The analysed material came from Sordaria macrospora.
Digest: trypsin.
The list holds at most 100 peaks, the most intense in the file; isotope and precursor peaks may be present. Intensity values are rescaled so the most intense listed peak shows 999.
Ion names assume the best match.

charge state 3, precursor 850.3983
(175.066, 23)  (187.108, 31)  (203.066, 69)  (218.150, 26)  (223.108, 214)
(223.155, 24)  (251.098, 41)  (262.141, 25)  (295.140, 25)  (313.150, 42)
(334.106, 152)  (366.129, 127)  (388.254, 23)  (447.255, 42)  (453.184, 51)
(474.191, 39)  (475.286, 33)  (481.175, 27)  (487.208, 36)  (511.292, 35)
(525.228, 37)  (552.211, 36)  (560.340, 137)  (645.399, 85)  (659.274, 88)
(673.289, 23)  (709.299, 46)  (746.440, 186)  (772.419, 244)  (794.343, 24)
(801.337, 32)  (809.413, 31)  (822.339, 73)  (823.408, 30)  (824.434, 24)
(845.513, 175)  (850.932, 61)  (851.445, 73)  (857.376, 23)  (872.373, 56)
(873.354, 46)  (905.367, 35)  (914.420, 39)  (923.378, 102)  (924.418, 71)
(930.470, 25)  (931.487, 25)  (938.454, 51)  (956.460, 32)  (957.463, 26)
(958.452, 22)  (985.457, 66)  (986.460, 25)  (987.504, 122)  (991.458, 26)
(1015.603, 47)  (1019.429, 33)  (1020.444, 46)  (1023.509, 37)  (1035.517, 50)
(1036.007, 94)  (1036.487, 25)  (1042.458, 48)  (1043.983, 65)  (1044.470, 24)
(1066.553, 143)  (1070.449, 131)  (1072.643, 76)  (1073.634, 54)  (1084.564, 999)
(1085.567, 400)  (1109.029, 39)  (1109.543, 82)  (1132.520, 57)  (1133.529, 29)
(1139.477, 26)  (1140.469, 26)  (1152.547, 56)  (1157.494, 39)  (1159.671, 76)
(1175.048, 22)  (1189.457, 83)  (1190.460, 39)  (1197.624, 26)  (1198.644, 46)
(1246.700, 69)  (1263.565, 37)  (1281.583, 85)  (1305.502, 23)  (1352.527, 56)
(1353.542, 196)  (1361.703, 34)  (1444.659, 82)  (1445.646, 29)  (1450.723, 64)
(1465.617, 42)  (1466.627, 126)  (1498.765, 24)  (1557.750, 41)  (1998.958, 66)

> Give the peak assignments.
262.141 y2 +DK, 447.255 y4 +GK, 560.340 y5 +L, 772.419 y7 +PD, 930.470 y9 +GT, 987.504 y10 +G, 1084.564 y11 +P, 1197.624 y12 +I, 203.066 b2 +SD, 334.106 b3 +M, 481.175 b4 +F, 552.211 b5 +A, 1189.457 b10, 1352.527 b11 +Y, 1465.617 b12 +I, 187.108 y3-NH3^2, 1066.553 y11-H2O, 801.337 b14-H2O^2, 313.150 PGGT internal, 487.208 WHY internal, 525.228 PGGTPD internal, 1085.567 y11+i, 1190.460 b10+i

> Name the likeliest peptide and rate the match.
SDMFAENAWHYIPGGTPDLGKDK 99%
Likely interfering peptide: RSDDGQYTFSM(+15.99)SSGGLVTGLSGLAK/3 at m/z 850.74, with 218.150 y2, 388.254 y4, 474.191 b4, 475.286 y5, 659.274 b6, 746.440 y8, 822.339 b7, 845.513 y9, 923.378 b8, 1070.449 b9, 1159.671 y13, 1246.700 y14